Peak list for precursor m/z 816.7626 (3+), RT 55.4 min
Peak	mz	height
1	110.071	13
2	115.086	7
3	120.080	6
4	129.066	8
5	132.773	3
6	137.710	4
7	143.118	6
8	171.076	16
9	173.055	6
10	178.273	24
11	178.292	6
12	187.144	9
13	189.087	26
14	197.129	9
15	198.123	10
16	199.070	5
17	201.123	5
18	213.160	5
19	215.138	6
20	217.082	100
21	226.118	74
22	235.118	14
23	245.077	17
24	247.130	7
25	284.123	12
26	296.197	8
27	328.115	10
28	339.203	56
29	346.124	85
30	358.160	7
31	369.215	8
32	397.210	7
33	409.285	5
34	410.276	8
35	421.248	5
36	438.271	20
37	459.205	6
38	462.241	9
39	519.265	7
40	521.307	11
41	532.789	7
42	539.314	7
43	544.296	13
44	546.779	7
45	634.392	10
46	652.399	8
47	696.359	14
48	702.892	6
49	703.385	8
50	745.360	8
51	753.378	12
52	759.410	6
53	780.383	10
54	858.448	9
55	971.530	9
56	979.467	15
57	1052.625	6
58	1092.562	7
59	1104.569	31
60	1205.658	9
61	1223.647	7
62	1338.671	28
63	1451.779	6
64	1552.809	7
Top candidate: TDELPQLVTLPHPNLHGPEILD
Reliability: 90%
Not ruled out: none in contention
Precursor error: -1.5 ppm
Explained intensity: 54%
Bond coverage: 9 of 21
Organism: Homo sapiens
Peptide ends: one end was not made by the enzyme
Peak annotations: 247.130 = y2, 780.383 = y7, 1104.569 = y10, 1338.671 = y12, 1451.779 = y13, 1552.809 = y14, 217.082 = b2, 346.124 = b3, 459.205 = b4, 199.070 = b2-H2O, 328.115 = b3-H2O, 971.530 = b18-H2O 2+, 1092.562 = b20-H2O 2+, 189.087 = a2, 284.123 = internal GPE, 339.203 = internal LPQ, 358.160 = internal DEL, 397.210 = internal GPEI, 438.271 = internal PQLV, 519.265 = internal PNLHG, 539.314 = internal PQLVT, 652.399 = internal PQLVTL, 696.359 = internal PHPNLH, 110.071 = imm H

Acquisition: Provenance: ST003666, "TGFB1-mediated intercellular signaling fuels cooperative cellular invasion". Source organism: Homo sapiens. Protease: trypsin. Which instrument and fragmentation? Thermo Orbitrap Fusion Lumos Tribrid and HCD.